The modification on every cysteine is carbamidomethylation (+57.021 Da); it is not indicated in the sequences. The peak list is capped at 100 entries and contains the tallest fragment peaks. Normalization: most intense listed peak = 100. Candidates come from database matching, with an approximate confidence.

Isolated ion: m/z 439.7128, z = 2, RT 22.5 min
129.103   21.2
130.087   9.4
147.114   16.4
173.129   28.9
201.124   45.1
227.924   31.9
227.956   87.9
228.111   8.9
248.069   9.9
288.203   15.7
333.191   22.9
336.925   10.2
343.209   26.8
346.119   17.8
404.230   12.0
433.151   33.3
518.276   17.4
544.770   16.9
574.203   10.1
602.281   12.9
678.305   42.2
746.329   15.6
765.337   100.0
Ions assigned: 147.11: y(1); 333.19: y(2); 404.23: y(3); 518.28: y(4); 678.31: y(5); 765.34: y(6); 201.12: b(2); 129.10: y(1)-H2O; 130.09: y(1)-NH3; 173.13: a(2); 248.07: internal SC; 346.12: internal CNA; 433.15: internal SCNA
Best match: LSCNAWK (0.99)
PTMs: only the fixed ones; Calculated monoisotopic mass: 877.4116 Da; Precursor error: -0.7 ppm; Share of listed intensity explained: 61%; Backbone bonds with an ion: 6 of 6; Measured neutral mass: 877.411 Da; Stretches of unproven order: none

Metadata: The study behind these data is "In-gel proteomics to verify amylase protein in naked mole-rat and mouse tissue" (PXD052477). The study covers Mus musculus and Heterocephalus glaber. Conditions of this sample: extract: in-gel tryptic digest. Digestion protease: trypsin. Instrument: Orbitrap Exploris 480 (fragmentation by HCD).